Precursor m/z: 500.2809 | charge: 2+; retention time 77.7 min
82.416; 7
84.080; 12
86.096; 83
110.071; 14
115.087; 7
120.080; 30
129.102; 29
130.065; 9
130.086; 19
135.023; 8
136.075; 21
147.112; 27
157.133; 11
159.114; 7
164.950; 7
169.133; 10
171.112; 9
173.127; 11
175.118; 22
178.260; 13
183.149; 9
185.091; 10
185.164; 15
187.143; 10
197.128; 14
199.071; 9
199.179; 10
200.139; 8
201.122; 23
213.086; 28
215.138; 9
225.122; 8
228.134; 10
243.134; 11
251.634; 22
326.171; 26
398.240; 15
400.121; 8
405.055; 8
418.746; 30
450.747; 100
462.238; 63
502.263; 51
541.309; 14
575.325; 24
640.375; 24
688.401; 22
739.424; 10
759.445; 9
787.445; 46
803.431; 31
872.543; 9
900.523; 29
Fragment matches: {"y1 +K": 147.112, "y4 +PM[Oxidation]A": 462.238, "y5 +L": 575.325, "y6 +L": 688.401, "y7 +D": 803.431, "y8(2+) +P": 450.747, "b2 +VP": 197.128, "y1-18": 129.102, "y1-17": 130.086, "y2-18": 200.139, "y2-17": 201.122, "y4-64": 398.240, "y8-64(2+)": 418.746, "a2": 169.133, "int PDL": 326.171, "imm K-17": 84.080, "imm L/I": 86.096}
Best hit: VPDLLPM[Oxidation]AK, probability 0.99
Modifications: oxidation on M7
Chemical formula: C45H78N10O13S
Theoretical neutral mass: 998.5471 Da
Intensity explained: 50%
Cleavages seen: 6 of 8
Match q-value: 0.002
Stretches of unproven order: P6-A8

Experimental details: Sample conditions: organism: Saccharomyces cerevisiae. The digesting enzyme was trypsin. Fragmentation used: HCD.